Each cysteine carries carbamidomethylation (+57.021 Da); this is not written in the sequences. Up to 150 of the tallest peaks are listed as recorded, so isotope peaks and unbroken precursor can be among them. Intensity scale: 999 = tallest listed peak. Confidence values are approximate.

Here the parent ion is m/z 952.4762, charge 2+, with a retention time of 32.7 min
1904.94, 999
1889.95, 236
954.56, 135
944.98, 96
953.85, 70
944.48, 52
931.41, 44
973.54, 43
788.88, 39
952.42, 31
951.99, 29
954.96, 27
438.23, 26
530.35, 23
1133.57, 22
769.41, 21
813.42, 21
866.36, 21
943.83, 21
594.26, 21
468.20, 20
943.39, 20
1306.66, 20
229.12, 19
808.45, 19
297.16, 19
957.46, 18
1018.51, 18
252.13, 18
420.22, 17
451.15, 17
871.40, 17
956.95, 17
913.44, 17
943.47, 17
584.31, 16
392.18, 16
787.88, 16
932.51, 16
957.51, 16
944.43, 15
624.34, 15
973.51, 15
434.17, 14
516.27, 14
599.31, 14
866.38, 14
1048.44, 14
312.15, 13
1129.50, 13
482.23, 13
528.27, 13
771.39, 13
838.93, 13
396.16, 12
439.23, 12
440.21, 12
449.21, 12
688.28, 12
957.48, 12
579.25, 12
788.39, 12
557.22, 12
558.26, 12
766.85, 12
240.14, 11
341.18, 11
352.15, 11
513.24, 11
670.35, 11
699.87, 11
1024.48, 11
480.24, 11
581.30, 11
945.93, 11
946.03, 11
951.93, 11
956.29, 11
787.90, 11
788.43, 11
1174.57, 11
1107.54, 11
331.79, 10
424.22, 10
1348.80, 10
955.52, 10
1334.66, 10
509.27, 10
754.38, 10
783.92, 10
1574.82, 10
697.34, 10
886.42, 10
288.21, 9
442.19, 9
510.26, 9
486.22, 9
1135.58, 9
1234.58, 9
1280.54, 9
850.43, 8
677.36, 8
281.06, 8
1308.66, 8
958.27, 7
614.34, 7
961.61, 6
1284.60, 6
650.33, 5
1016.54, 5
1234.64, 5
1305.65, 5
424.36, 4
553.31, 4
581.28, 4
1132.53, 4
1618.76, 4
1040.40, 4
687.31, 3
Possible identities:
1. IN[+0.9840]TPTAATCPSASTIEIR [0.75]
Neutral mass: 1902.938 Da
Peak annotations:
- 288.21: y2
- 973.54: y9
- 1133.57: y10
- 1234.64: y11
- 1305.65: y12
- 1574.82: y15
- 787.90: y15²⁺
- 229.12: b2
- 528.27: b5
- 599.31: b6
- 670.35: b7
- 771.39: b8
- 931.41: b9
- 955.52: y9-H2O
- 312.15: b3-H2O
- 510.26: b5-H2O
- 581.30: b6-H2O
- 754.38: b8-NH3
- 943.47: precursor-H2O²⁺

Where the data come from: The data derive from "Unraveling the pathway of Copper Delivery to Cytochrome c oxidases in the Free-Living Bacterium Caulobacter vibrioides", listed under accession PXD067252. Sampled organism(s): Caulobacter vibrioides NA1000. Conditions of this sample: strain: NA1000; material: whole cells. The proteins were cleaved with trypsin. Acquisition was done on timsTOF Pro.